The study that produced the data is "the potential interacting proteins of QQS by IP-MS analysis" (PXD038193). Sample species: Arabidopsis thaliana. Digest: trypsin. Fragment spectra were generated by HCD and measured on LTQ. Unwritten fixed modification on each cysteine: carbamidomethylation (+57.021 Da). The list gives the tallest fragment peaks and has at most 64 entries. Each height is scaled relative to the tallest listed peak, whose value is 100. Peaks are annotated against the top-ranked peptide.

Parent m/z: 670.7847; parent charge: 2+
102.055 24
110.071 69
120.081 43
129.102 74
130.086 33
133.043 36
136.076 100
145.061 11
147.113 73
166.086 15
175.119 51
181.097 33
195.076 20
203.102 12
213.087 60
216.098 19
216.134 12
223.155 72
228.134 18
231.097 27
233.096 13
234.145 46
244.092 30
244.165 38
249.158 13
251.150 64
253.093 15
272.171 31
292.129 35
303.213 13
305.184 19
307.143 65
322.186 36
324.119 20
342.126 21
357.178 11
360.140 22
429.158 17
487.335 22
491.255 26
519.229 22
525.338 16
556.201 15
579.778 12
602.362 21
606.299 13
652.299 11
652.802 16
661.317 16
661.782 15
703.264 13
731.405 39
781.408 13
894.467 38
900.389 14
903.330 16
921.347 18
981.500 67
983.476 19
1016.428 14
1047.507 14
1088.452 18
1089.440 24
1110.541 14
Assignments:
m/z 129.10: y1-H2O+
m/z 147.11: y1+
m/z 110.07: imm H
m/z 307.14: y2+
m/z 120.08: imm F
m/z 133.04: imm C(cam)
m/z 130.09: y1-NH3+
m/z 519.23: y8++
m/z 921.35: b8+
m/z 903.33: b8-H2O+
m/z 661.78: p-H2O++
m/z 556.20: b5+
m/z 900.39: y7+
m/z 1016.43: b9-H2O+
m/z 703.26: b6+
Matches:
#1 TSDHDFMSICK - uncertain, 50%
#2 TSDHDFMSLCK - uncertain, 50%
I/L variants: identical fragment masses.
Observed mass: 1339.555 Da